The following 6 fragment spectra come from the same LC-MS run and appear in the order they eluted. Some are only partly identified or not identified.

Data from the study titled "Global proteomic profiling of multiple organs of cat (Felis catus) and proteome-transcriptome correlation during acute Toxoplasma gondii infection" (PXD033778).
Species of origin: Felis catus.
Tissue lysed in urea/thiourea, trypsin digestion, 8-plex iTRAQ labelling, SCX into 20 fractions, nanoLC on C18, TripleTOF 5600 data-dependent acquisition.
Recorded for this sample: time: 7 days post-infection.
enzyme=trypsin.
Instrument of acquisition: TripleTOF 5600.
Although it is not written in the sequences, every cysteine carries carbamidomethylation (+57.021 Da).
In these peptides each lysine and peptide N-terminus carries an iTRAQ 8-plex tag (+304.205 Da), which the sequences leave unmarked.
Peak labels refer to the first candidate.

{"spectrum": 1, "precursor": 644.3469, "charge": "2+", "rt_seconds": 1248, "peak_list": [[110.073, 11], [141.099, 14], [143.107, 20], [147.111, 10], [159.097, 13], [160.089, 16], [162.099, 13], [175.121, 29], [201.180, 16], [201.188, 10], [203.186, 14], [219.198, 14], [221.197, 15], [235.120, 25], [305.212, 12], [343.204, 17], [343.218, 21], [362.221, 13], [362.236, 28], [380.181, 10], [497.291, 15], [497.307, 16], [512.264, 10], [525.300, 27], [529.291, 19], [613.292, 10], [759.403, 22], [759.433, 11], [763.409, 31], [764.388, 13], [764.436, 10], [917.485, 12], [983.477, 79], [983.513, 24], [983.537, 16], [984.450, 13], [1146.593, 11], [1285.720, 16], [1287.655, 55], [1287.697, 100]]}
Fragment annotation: imm(H) = 110.073 | y1 = 175.121 | whole tag = 305.212 | y3 = 343.204 | b1 = 362.236 | a2 = 497.307 | y4-NH3 = 512.264 | b2 = 525.300 | y4 = 529.291 | b4 = 759.403 | y6 = 763.409 | precursor = 1287.697
Rank 1: GYPHWPAR
Confidence: near certain

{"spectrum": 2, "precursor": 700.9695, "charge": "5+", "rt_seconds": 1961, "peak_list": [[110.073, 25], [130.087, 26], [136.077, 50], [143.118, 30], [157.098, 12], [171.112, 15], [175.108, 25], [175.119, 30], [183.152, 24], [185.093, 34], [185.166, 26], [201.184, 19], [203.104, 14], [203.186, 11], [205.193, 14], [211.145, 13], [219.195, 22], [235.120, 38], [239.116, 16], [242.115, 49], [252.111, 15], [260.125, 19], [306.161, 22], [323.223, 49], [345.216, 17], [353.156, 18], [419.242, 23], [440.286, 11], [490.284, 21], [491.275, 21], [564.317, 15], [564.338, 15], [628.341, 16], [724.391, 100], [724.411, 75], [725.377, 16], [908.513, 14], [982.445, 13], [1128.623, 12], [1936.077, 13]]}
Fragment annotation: imm(H) = 110.073 | imm(Y) = 136.077 | y1 = 175.119 | y2 = 306.161 | int THN = 353.156 | y3 = 419.242 | y4 = 490.284 | b3 = 564.338 | y6 = 724.391 | y8 = 908.513
Rank 1: TTGIVLDSGDGVTHNVPIYEGYALPHAIMR
Confidence: toss-up

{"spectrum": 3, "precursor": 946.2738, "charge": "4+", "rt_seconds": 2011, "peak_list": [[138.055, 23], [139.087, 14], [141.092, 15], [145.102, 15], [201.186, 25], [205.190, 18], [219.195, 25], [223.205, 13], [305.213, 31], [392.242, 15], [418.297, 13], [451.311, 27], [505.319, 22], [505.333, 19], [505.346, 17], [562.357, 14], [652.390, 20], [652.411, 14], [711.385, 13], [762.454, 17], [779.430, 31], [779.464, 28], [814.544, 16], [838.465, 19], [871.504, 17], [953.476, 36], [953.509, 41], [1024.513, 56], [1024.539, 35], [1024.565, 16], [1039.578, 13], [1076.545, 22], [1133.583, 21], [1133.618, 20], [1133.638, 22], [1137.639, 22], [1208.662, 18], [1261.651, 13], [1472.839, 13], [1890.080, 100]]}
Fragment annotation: whole tag = 305.213 | b1 = 392.242 | b2 = 505.333 | b3 = 652.390 | y7 = 779.464 | b5 = 838.465 | b6 = 953.476 | b7 = 1024.513 | y11 = 1133.618 | y18^2 = 1137.639 | b9 = 1208.662 | y12 = 1261.651 | y25^2 = 1472.839
Rank 1: SIFGEDALANVSIEKPIQQGPEAPVTGHIR
Confidence: very likely

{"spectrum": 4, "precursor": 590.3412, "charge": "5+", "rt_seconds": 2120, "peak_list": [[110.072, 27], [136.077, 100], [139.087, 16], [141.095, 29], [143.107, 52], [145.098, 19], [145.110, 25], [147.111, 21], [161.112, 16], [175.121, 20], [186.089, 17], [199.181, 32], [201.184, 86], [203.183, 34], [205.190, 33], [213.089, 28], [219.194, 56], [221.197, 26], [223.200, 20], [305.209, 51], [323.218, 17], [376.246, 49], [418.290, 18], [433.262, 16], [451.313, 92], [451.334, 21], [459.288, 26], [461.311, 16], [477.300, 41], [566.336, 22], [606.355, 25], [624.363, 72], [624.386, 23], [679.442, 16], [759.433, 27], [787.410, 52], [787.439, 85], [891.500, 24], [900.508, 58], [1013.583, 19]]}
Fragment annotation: imm(Y) = 136.077 | whole tag = 305.209 | b1 = 376.246 | y1 = 451.313 | b2-H2O = 459.288 | b2 = 477.300 | y2 = 566.336 | b3-H2O = 606.355 | b3 = 624.363 | y3 = 679.442 | a4 = 759.433 | b4 = 787.439 | y5 = 891.500 | b5 = 900.508 | b6 = 1013.583
Rank 1: ATFYLLIGNANAAKPDLDK
Confidence: very likely

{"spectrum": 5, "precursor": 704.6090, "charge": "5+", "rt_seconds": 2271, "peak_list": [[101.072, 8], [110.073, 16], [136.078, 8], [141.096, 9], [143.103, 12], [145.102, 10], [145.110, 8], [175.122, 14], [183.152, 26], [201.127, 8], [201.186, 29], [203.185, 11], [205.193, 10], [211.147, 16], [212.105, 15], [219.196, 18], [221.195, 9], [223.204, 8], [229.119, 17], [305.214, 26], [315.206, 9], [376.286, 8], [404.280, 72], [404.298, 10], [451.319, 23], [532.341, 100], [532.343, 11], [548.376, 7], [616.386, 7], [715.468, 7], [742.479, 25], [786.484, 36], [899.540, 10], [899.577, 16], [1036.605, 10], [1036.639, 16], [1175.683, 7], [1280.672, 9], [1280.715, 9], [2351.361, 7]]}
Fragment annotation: imm(Q) = 101.072 | imm(H) = 110.073 | y1 = 175.122 | int PL-CO = 183.152 | int SL = 201.127 | int PL = 211.147 | int PN = 212.105 | int VE = 229.119 | whole tag = 305.214 | a1 = 376.286 | b1 = 404.280 | b2 = 532.341 | y5 = 616.386 | b4 = 742.479 | y7 = 786.484 | y8 = 899.577 | y9 = 1036.639 | y18^2 = 1175.683 | y11 = 1280.715 | b16-NH3 = 2351.361
Rank 1: VQPLVEAQPNVDKLVEDHLAVQSLIR
Confidence: very likely

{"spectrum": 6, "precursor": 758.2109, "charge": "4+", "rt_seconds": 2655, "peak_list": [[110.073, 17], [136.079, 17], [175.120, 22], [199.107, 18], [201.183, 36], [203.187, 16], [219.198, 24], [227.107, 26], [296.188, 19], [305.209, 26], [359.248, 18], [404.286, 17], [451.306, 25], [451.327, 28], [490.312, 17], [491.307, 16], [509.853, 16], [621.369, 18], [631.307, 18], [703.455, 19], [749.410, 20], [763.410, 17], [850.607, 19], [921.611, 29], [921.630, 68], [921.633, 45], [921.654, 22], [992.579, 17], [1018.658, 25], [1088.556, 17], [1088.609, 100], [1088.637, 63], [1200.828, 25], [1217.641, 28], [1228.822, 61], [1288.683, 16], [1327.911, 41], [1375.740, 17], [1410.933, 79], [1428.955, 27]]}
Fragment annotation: y1 = 175.120 | b4^2 = 509.853 | y5 = 621.369 | int PELQY = 631.307 | b2 = 850.607 | b3 = 921.633 | y9 = 1088.609 | a6 = 1200.828 | y10 = 1217.641 | b6 = 1228.822 | y11 = 1288.683 | b7 = 1327.911 | y12 = 1375.740 | b8-H2O = 1410.933 | b8 = 1428.955
Rank 1: KLAPPLVTLLSAEPELQYVALR
Confidence: near certain